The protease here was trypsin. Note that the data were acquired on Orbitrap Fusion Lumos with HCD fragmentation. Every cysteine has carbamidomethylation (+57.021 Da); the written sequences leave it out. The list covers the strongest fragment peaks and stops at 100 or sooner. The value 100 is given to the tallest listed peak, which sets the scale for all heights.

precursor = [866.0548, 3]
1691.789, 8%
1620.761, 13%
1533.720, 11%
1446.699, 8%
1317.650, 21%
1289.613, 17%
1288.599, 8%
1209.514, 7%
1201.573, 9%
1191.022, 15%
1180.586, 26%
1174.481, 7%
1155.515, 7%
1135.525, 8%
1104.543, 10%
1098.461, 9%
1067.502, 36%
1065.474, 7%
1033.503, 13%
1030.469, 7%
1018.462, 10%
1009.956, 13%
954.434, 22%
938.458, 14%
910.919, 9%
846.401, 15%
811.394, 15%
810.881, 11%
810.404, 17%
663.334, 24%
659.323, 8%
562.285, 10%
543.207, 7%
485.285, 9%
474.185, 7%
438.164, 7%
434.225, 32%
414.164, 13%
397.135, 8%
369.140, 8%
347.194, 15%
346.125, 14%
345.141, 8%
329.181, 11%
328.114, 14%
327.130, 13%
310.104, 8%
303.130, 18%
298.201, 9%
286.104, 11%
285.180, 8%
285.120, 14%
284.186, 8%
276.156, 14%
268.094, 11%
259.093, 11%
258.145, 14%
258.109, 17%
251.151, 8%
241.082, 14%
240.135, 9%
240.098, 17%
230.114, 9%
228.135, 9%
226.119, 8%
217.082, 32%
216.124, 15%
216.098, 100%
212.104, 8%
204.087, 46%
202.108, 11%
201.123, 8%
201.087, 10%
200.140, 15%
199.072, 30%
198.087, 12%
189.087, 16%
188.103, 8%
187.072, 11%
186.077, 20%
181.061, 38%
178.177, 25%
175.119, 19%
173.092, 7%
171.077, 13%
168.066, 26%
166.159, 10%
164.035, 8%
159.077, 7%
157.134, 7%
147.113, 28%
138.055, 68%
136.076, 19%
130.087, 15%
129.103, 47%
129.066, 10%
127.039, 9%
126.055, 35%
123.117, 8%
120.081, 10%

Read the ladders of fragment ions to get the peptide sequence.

For precursor m/z 866.0548 and charge 3+: neutral mass 2595.143 Da.

The y series goes from the C-terminus, and its starting value is water plus a proton (19.018):
y1 147.113: +128.095 = K
y2 276.156: +129.043 = E
y3 347.194: +71.038 = A
y4 434.225: +87.031 = S
y5 562.285: +128.060 = Q
y6 663.334: +101.049 = T
y7 810.404: +147.070 = F
y8 938.458: +128.054 = Q
y9 1067.502: +129.044 = E
y10 1180.586: +113.084 = L/I
y11 1317.650: +137.064 = H
y12 1446.699: +129.049 = E
y13 1533.720: +87.021 = S
y14 1620.761: +87.041 = S
y15 1691.789: +71.028 = A
From: last y ion; to: whole peptide (MH+); difference: 904.36 = an unassigned stretch

Start at 1.007 (a proton) and follow the b series from the N-terminus:
b2 216.098: +215.091 = a gap consistent with N + T, or Q + S
b3 303.130: +87.032 = S

b 303.130 plus y 1691.789 differs from the neutral mass plus two protons by 602.24 = an unassigned stretch

Result: {215.091}S{602.24}ASSEHLEQFTQSAEK, incomplete where a mass is shown. Each L may be isoleucine.

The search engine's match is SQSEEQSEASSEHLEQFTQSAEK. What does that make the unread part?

SQ weighs 215.091, for the gap of 215.091.
EEQSE weighs 602.218, for the gap of 602.24.
The peptide's calculated mass is 2595.121 Da.

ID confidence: secure
Matched peaks:
147.11  y1
276.16  y2
347.19  y3
434.23  y4
562.29  y5
663.33  y6
810.40  y7
938.46  y8
1067.50  y9
1180.59  y10
1317.65  y11
659.32  y11^2
1446.70  y12
1533.72  y13
1620.76  y14
810.88  y14^2
1691.79  y15
846.40  y15^2
910.92  y16^2
954.43  y17^2
1018.46  y18^2
1191.02  y21^2
216.10  b2
303.13  b3
129.10  y1-H2O
130.09  y1-NH3
258.15  y2-H2O
329.18  y3-H2O
1009.96  y18-NH3^2
198.09  b2-H2O
199.07  b2-NH3
285.12  b3-H2O
286.10  b3-NH3
414.16  b4-H2O
543.21  b5-H2O
188.10  a2
159.08  internal-AS
173.09  internal-EA-CO
189.09  internal-SE-CO
201.09  internal-EA
212.10  internal-TQ-H2O
217.08  internal-SE
230.11  internal-TQ
240.10  internal-EQ-H2O
241.08  internal-EE-H2O
251.15  internal-HL
258.11  internal-EQ
259.09  internal-EE
327.13  internal-QSE-H2O
328.11  internal-SEE-H2O
345.14  internal-QSE
346.13  internal-SEE
474.19  internal-QSEE
120.08  imm(F)